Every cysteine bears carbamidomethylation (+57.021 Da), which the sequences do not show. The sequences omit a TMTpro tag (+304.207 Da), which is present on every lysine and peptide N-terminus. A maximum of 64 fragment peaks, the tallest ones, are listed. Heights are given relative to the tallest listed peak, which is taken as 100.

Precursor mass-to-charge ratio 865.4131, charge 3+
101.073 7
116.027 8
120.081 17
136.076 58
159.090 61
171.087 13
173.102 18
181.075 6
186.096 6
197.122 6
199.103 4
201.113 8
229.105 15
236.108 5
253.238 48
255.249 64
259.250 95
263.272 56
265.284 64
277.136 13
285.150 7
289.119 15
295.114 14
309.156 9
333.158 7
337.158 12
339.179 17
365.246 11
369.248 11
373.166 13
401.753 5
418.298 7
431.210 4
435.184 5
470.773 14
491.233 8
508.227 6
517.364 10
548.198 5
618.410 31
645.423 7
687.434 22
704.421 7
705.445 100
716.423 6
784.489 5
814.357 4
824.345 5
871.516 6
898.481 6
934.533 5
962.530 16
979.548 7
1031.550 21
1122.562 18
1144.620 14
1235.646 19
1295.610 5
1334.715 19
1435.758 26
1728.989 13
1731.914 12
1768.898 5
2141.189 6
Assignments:
418.298 b1+ +L
517.364 b2+ +V
618.410 b3+ +T
705.445 b4+ +S
962.530 b6+ +PC
1122.562 b7+ +C
1235.646 b8+ +I
1334.715 b9+ +V
1435.758 b10+ +T
548.198 y5-NH3+
687.434 b4-H2O+
784.489 b5-H2O+
1768.898 b13-H2O+
934.533 a6+
136.076 immonium Y
159.090 immonium W
Sequence: LVTSPCCIVTSTYGWTANME
ID confidence: good, 90%
Monoisotopic mass: 2593.2187 Da
Share of listed intensity explained: 36%
Backbone bonds with an ion: 9 of 19
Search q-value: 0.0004
Neutral mass: 2593.217 Da
Termini: one end was not made by the enzyme

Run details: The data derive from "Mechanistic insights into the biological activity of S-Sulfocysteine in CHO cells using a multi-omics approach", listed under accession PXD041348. Derived from Cricetulus griseus. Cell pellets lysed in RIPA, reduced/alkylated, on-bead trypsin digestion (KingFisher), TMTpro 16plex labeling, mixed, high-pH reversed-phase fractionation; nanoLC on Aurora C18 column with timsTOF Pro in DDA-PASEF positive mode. The sample: run type: fraction series; strain: CHO-K1 GS; material: cells; extract: tryptic peptides, high pH reversed-phase fraction; fraction: fraction 3. Cleavage enzyme: trypsin. Instrument of acquisition: timsTOF Pro.